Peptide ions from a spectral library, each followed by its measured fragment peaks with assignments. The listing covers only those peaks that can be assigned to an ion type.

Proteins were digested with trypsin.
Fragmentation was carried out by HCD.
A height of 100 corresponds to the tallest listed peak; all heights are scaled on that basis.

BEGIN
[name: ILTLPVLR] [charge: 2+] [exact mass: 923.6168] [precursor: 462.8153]
112.087(15) immonium R-NH3
158.093(18) y1-NH3
175.120(100) y1
199.182(33) a2
227.177(13) b2
271.178(22) y2-NH3
288.205(12) y2
484.329(21) y4
698.461(38) y6
END
Probability: 95%

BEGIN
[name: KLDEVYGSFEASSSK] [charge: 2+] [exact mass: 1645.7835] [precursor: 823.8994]
120.081(9) immonium F
129.103(100) y1-H2O
130.087(13) y1-NH3
136.076(11) immonium Y
147.113(22) y1
234.146(15) y2
242.187(7) b2
321.179(12) y3
344.145(6) internal DEV
357.216(9) b3
358.161(6) internal LDE
408.210(16) y4
479.248(17) y5
486.261(6) b4
557.332(14) a5
585.328(10) b5
608.291(9) y6
748.394(6) b6
755.359(7) y7
805.407(6) b7
814.902(5) prec-H2O++
815.395(7) prec-NH3++
842.392(7) y8
899.414(30) y9
1044.460(5) y10-H2O
1062.478(39) y10
1161.549(15) y11
1290.588(9) y12
1405.616(19) y13
1518.709(9) y14
END
Probability: 99%